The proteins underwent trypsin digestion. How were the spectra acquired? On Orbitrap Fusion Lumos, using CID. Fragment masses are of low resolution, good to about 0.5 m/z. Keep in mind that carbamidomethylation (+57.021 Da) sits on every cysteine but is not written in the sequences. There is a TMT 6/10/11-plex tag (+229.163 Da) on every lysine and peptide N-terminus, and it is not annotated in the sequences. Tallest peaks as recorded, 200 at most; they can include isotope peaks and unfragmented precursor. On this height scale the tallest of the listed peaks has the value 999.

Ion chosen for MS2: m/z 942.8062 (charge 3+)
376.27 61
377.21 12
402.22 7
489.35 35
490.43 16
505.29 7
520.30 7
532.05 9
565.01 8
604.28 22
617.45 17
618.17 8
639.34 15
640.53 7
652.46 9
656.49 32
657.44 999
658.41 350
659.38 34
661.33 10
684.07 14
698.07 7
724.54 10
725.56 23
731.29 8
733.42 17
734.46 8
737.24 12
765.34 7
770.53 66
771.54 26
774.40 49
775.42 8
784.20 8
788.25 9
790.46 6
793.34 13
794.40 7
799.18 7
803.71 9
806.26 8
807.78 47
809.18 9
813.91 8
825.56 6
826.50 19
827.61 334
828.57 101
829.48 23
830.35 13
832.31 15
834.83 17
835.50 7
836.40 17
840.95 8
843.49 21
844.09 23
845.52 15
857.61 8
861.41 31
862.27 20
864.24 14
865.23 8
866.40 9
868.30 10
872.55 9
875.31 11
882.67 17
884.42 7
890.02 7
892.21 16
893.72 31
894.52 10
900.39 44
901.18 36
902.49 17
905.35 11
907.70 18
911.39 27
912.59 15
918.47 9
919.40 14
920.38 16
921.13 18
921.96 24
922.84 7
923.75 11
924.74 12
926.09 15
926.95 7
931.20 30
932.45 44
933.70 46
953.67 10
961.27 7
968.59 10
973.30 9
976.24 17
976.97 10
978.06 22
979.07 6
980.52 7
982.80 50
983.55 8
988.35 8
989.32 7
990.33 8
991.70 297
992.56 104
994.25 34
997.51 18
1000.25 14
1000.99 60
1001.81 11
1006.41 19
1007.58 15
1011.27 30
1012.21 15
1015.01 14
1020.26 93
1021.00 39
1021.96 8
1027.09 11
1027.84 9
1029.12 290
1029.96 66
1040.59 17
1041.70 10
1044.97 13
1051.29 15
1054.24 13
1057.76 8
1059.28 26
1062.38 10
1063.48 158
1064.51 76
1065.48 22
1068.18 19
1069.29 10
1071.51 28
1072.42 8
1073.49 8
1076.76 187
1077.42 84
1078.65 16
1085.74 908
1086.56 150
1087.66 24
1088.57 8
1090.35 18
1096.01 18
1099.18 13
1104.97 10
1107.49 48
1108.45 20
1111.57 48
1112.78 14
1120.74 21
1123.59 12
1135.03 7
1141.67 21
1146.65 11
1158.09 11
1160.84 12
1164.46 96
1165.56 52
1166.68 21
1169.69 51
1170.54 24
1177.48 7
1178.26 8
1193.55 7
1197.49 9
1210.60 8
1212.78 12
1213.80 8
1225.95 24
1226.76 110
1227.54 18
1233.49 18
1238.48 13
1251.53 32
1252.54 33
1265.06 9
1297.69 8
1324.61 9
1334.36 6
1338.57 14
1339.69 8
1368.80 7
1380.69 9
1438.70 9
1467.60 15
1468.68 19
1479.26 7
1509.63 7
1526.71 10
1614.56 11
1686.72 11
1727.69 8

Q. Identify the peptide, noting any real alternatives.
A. QDMEQAMTSSEM[Oxidation]ANSLGLPALK
Match probability: 99%

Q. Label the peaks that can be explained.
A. 376.27 y1, 377.21 y1 M+1, 489.35 y2, 604.28 b3, 657.44 y4, 658.41 y4 M+1, 770.53 y5, 771.54 y5 M+1, 807.78 b12++, 827.61 y6, 828.57 y6 M+1, 861.41 b5, 862.27 b5 M+1, 900.39 b14++, 932.45 b6, 991.70 b16-H2O++, 1020.26 b17-H2O++, 1029.12 b17++, 1063.48 b7, 1064.51 b7 M+1, 1076.76 b18-H2O++, 1085.74 b18++, 1141.67 y9, 1164.46 b8, 1165.56 b8 M+1, 1169.69 b20++, 1251.53 b9

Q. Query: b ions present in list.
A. b3, b5, b6, b7, b8, b9, b12, b14, b17, b18 and b20.

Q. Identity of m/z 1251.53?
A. The signal at m/z 1251.53 is annotated b9: the first 9 residues (QDMEQAMTS), charge 1+.

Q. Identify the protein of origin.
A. ADP-ribosylation factor-like protein 1 (ARL1, P40616), residues 128 to 149.

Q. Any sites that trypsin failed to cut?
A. Zero missed sites.